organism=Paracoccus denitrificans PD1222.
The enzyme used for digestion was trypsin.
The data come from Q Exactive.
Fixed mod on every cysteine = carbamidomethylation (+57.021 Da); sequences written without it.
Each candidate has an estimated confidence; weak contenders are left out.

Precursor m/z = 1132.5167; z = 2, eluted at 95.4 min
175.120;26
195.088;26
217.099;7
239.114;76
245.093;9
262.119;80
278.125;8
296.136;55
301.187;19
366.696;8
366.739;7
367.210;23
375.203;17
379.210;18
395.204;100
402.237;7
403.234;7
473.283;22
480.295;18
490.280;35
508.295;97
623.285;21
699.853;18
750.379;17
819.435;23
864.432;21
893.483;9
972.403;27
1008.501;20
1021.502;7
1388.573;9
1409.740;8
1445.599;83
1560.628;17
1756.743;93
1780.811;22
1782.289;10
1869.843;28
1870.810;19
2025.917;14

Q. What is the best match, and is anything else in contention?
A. THGVLPVDGPFGDFSDDEGFR (0.99)

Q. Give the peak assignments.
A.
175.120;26 [y1]
195.088;26 [internal-HG]
217.099;7 [unassigned]
239.114;76 [b2]
245.093;9 [unassigned]
262.119;80 [unassigned]
278.125;8 [b3-H2O]
296.136;55 [b3]
301.187;19 [unassigned]
366.696;8 [unassigned]
366.739;7 [unassigned]
367.210;23 [a4]
375.203;17 [unassigned]
379.210;18 [y3]
395.204;100 [b4]
402.237;7 [unassigned]
403.234;7 [unassigned]
473.283;22 [unassigned]
480.295;18 [a5]
490.280;35 [b5-H2O]
508.295;97 [b5]
623.285;21 [y5]
699.853;18 [unassigned]
750.379;17 [unassigned]
819.435;23 [b8]
864.432;21 [unassigned]
893.483;9 [unassigned]
972.403;27 [y8]
1008.501;20 [unassigned]
1021.502;7 [unassigned]
1388.573;9 [y12]
1409.740;8 [unassigned]
1445.599;83 [y13]
1560.628;17 [y14]
1756.743;93 [y16]
1780.811;22 [unassigned]
1782.289;10 [unassigned]
1869.843;28 [y17]
1870.810;19 [unassigned]
2025.917;14 [y19]

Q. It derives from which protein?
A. Citrate (Pro-3S)-lyase (Pden_0799, A1B067), residues 237 to 257.

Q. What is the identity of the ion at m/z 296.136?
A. The peak at m/z 296.136 comes from b3, that is, the first 3 residues (THG), charge 1+.